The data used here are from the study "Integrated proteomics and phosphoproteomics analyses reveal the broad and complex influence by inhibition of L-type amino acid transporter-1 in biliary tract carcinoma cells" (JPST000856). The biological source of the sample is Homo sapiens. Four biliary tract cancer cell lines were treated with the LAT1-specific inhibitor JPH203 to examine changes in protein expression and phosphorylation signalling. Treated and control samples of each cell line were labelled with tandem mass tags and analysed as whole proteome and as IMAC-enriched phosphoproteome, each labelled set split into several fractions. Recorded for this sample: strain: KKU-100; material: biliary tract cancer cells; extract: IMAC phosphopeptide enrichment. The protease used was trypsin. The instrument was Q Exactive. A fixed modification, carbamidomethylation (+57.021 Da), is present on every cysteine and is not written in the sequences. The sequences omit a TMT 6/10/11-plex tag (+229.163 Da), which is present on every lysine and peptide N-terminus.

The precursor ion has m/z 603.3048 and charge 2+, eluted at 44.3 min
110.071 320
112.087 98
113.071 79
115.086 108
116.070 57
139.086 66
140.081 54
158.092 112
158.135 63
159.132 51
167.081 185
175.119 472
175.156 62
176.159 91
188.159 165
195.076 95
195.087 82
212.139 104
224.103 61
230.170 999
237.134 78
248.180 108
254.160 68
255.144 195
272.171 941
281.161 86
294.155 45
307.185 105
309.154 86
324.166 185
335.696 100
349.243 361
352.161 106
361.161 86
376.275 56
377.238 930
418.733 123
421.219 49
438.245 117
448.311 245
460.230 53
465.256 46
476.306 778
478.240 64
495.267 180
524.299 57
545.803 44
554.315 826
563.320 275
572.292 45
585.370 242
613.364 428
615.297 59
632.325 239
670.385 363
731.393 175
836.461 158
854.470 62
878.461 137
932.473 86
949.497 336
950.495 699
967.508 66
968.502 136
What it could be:
#1 FVHGPS[+79.9663]PR: very high
Formula: C49[13C]4H82N14[15N]O15P | Theoretical neutral mass: 1204.5957 Da | Error: -0.5 ppm | Share of listed intensity explained: 67% | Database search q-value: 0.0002 | From protein: Zinc finger CCCH domain-containing protein 13 (ZC3H13, Q5T200) | Residues: 59-66 | Taxon: Homo sapiens | Residues the ladder does not order: P5-S6
What each peak is:
  110.071 immonium H
  112.087 immonium R-NH3
  158.092 y1-NH3
  175.119 y1
  195.087 HG internal
  230.170 intact tag
  237.134 VH internal
  254.160 y2-H2O
  255.144 y2-NH3
  272.171 y2
  294.155 VHG internal
  335.696 b4 2+
  349.243 a1
  377.238 b1
  418.733 b6-H3PO4 2+
  438.245 y4-H3PO4
  448.311 a2
  476.306 b2
  495.267 y5-H3PO4
  554.315 parent-H3PO4 2+
  585.370 a3
  613.364 b3
  632.325 y6-H3PO4
  670.385 b4
  731.393 y7-H3PO4
  836.461 b6-H3PO4